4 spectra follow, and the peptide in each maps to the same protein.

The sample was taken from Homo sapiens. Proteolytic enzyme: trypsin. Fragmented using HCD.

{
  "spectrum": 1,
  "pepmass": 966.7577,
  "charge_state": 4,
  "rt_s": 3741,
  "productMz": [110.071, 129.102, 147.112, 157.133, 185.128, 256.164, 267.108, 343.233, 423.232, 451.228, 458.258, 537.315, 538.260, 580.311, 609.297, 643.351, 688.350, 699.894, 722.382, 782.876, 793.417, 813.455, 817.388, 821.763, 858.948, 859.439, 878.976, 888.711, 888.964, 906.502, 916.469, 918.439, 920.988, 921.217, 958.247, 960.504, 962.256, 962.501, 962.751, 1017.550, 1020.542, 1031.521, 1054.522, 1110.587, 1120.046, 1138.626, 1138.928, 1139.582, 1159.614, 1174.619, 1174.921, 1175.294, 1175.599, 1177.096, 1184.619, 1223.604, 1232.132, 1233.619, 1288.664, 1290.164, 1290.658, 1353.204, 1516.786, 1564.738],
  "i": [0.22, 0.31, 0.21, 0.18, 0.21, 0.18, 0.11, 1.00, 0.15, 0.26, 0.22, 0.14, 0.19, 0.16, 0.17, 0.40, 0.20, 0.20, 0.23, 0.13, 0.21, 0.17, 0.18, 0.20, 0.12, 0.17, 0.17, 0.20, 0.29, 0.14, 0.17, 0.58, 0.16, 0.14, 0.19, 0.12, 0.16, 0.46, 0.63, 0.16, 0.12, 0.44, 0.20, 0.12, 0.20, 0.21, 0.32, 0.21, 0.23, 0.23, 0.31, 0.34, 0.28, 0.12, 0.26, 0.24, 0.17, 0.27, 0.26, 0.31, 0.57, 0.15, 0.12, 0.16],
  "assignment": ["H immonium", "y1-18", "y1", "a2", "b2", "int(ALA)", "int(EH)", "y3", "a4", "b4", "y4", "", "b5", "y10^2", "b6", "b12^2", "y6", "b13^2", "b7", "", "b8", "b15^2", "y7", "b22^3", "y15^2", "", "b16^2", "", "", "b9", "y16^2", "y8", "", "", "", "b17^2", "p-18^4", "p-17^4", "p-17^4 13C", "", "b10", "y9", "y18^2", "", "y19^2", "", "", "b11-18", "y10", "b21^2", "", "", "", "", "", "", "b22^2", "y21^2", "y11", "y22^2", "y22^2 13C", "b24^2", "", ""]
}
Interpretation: ALEHSALAINHKLNLMYIDSIDLEKITETEDPVK - almost certain

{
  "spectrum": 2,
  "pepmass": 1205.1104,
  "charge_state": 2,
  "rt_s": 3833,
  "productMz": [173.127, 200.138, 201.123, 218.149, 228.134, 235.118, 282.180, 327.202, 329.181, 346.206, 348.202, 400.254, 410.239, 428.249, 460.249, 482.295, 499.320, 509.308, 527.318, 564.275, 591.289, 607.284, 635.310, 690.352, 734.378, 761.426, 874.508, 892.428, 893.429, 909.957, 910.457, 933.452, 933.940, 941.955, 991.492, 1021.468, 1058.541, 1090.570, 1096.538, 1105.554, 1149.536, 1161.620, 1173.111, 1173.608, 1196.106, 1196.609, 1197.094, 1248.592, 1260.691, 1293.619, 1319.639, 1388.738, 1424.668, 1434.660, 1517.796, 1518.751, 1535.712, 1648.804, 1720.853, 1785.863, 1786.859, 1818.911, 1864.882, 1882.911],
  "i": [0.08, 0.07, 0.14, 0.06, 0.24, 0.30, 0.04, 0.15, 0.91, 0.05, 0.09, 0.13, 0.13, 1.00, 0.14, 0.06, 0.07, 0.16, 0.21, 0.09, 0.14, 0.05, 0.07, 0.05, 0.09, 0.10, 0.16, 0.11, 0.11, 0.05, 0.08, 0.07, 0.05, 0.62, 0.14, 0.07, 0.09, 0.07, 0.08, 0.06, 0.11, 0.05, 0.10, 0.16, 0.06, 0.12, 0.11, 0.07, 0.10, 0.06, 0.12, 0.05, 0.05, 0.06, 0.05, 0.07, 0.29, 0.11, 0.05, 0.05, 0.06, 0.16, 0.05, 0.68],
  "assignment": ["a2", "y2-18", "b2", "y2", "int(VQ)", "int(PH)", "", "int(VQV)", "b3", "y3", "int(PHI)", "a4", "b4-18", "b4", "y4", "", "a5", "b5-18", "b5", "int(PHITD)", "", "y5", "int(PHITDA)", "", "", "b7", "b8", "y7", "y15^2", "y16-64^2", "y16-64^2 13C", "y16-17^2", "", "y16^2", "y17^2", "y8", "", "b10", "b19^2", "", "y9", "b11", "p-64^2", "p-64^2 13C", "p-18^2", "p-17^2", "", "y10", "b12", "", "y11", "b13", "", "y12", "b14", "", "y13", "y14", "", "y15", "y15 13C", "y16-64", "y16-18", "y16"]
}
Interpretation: TVQVVPHITDAVQEWVM[+15.9949]NQAK - highly likely; TVQVVPHITDAVQEW[+15.9949]VMNQAK - less likely

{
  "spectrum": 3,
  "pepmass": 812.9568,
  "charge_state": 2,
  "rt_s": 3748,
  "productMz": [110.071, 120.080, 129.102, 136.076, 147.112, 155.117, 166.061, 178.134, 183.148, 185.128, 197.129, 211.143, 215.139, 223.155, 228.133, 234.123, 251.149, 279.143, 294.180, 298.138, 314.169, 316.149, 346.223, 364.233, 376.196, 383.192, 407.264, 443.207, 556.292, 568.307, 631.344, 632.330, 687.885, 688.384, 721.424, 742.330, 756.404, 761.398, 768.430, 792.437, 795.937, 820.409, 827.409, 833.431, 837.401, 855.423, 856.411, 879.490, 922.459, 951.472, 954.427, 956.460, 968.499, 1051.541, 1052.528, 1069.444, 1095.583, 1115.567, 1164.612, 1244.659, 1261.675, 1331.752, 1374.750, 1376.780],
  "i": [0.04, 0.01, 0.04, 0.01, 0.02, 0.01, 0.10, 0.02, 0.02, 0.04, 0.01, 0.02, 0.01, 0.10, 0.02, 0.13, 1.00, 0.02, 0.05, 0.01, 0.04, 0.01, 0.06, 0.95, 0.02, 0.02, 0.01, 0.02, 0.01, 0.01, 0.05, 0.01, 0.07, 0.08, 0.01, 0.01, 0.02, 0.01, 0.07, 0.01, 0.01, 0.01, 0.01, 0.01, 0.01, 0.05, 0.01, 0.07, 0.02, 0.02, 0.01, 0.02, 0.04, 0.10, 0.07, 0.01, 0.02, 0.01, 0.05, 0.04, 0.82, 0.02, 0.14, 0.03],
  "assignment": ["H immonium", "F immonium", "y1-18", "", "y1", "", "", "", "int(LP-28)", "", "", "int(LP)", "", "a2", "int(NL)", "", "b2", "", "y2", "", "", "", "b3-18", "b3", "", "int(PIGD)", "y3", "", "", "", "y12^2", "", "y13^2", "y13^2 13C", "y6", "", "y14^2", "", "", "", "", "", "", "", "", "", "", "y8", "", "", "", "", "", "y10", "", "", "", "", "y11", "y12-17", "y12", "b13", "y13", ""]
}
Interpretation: LHLPIGDSASNLLFK - almost certain

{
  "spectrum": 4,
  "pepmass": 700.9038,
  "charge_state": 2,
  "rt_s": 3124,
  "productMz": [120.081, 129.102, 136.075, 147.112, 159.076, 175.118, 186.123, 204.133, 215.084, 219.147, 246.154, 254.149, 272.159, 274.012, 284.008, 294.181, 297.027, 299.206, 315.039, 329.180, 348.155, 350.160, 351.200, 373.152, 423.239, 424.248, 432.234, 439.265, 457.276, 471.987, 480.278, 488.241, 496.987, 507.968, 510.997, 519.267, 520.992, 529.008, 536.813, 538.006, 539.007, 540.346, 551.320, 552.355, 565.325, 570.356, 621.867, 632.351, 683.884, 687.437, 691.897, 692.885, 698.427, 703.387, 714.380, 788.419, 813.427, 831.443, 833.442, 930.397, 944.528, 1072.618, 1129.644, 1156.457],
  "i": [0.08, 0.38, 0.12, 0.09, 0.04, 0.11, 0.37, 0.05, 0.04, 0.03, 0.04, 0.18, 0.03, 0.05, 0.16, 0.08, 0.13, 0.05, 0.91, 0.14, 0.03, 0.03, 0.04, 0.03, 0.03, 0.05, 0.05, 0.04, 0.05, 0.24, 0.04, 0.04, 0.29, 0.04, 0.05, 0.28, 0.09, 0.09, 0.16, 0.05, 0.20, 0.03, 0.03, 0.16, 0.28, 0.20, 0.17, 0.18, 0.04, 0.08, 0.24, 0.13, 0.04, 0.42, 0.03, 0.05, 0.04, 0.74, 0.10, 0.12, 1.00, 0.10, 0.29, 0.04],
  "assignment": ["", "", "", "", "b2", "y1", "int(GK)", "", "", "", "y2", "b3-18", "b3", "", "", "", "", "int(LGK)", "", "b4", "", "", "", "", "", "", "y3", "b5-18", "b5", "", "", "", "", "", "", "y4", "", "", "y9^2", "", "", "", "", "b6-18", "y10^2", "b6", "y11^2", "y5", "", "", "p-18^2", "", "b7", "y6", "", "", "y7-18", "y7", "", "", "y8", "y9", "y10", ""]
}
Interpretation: GTLGKLQAISWAR - almost certain

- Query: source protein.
  CTP synthase 2 (CTPS2, Q9NRF8).

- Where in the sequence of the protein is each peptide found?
  TVQVVPHITDAVQEWVMNQAK (110-130), LHLPIGDSASNLLFK (270-284), ALEHSALAINHKLNLMYIDSIDLEKITETEDPVK (320-353), GTLGKLQAISWAR (377-389).

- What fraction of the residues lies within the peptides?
  Sequence coverage: 83/586 residues, 14%.